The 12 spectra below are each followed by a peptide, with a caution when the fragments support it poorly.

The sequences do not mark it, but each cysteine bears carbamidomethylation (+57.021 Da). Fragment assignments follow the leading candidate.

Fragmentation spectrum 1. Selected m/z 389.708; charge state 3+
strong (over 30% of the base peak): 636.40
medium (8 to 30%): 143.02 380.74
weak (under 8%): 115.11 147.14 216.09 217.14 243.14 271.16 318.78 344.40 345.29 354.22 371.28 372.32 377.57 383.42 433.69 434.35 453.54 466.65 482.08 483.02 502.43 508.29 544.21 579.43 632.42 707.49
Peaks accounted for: no ion series assigned
Top hit: not identified

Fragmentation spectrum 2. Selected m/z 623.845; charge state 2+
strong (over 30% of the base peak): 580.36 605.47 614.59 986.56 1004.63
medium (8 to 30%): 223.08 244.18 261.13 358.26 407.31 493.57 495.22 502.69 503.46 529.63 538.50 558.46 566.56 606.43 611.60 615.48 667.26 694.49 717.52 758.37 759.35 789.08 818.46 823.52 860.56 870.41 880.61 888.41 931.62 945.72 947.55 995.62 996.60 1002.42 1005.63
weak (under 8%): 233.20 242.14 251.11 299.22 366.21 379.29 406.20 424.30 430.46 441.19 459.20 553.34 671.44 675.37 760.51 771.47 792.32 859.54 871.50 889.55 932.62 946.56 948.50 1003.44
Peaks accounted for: no ion series assigned
Top hit: unassigned

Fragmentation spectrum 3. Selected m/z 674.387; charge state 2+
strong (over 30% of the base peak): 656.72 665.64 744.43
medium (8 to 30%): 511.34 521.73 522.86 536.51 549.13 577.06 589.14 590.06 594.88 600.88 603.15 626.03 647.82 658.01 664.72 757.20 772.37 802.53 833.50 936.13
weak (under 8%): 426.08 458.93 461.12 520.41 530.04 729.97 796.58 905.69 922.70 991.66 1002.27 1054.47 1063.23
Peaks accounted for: no ion series assigned
Top hit: unidentified

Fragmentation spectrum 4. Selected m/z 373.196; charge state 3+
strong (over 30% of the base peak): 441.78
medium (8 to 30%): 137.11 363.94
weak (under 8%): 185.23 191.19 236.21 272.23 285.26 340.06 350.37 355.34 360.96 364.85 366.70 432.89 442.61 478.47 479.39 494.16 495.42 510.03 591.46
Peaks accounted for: no ion series assigned
Top hit: unknown

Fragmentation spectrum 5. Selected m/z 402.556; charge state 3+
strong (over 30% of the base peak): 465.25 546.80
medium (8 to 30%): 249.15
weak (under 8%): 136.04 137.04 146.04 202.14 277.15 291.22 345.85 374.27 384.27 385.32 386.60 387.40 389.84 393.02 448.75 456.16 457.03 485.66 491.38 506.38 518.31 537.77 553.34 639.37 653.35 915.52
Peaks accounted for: no ion series assigned
Top hit: unidentified

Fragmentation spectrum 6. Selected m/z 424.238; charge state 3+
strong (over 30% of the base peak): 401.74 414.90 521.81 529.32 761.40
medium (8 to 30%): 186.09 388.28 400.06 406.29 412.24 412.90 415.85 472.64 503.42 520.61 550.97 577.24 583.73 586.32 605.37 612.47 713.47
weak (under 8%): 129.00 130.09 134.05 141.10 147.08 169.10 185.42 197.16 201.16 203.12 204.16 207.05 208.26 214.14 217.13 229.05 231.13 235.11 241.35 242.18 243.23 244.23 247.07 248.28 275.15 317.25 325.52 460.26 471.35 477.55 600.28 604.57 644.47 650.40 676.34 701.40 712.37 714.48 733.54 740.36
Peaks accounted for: no ion series assigned
Top hit: unknown

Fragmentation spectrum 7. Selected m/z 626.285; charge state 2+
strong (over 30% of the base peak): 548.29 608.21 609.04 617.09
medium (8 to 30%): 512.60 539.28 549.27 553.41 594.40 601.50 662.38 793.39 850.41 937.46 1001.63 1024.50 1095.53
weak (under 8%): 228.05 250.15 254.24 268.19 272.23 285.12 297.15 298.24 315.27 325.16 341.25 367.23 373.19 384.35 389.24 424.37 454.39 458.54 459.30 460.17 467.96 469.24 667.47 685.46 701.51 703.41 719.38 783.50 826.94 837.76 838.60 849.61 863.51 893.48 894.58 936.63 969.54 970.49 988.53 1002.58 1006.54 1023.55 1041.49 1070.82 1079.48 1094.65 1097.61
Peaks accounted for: no ion series assigned
Top hit: unidentified

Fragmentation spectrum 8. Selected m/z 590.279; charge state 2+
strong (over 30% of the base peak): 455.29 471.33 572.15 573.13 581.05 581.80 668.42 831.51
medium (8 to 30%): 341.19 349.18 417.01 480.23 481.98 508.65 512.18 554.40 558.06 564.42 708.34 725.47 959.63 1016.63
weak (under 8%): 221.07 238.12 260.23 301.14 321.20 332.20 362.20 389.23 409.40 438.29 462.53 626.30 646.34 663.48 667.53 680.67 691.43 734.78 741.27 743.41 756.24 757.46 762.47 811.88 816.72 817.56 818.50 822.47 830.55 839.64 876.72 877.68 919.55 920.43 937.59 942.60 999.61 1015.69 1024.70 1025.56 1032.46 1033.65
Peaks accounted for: no ion series assigned
Top hit: unassigned

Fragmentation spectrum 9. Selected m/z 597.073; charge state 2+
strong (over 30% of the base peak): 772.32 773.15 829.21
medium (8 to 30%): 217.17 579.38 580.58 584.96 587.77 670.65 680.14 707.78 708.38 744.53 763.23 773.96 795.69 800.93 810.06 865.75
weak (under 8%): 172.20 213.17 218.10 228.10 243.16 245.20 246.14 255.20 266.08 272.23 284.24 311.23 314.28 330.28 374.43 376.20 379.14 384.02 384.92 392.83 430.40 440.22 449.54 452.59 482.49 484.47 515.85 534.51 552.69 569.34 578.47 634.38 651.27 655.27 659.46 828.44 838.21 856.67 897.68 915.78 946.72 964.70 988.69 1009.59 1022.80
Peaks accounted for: no ion series assigned
Top hit: none found

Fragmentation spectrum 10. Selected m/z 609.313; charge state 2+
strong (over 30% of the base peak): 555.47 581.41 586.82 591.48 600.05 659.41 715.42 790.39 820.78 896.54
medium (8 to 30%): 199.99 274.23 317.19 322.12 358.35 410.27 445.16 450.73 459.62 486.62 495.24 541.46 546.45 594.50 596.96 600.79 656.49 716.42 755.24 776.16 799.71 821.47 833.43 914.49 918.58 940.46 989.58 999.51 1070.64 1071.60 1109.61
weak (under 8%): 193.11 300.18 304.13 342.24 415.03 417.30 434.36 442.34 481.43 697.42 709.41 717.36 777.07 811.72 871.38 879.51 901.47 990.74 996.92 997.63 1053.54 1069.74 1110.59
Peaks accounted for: 600.05 = parent-H2O^2; 790.39 = y7; 659.41 = y6; 989.58 = y9; 495.24 = y9^2; 918.58 = y8; 1071.60 = b10; 410.27 = b4-H2O; 1070.64 = y10-H2O; 317.19 = y3; 940.46 = b9-H2O; 1053.54 = b10-H2O; 990.74 = y9 M+1; 300.18 = b3
Top hit: EVAQMDVQGIK
Assignment confidence: confident, 98%
Monoisotopic mass: 1216.6122 Da
Protein match: Uncharacterized protein (NWMN_1653, A0A0H3KDD9)
Location: 212-222

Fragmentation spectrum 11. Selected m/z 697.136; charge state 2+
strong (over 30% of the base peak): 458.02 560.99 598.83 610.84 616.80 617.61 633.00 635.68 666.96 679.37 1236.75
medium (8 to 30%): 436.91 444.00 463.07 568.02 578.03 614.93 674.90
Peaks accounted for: no ion series assigned
Top hit: unassigned

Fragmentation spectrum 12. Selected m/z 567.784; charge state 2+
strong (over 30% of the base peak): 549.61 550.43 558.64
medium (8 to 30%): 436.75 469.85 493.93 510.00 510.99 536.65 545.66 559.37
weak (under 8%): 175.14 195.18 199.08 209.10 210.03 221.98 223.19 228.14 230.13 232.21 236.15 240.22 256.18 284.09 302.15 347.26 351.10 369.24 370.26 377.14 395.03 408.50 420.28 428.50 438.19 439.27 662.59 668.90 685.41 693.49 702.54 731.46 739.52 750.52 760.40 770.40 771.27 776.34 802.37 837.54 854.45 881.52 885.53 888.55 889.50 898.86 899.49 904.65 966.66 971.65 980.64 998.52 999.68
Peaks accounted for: no ion series assigned
Top hit: no reliable match

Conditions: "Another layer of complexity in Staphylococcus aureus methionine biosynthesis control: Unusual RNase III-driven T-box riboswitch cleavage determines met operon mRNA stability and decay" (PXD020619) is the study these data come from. The sample derives from Staphylococcus aureus subsp. aureus str. Newman. The study examines how a T-box riboswitch and RNase III/RNase J-mediated RNA decay control the methionine biosynthesis operon metICFE-mdh in Staphylococcus aureus. For proteomics, bacteria grown in chemically defined medium without methionine were given methionine and sampled over time, both for label-free protein quantification and for protein half-life determination by a SILAC-style heavy/light arginine and lysine medium switch. Cleaved with trypsin. The fragment scans are low resolution (about ±0.5 m/z).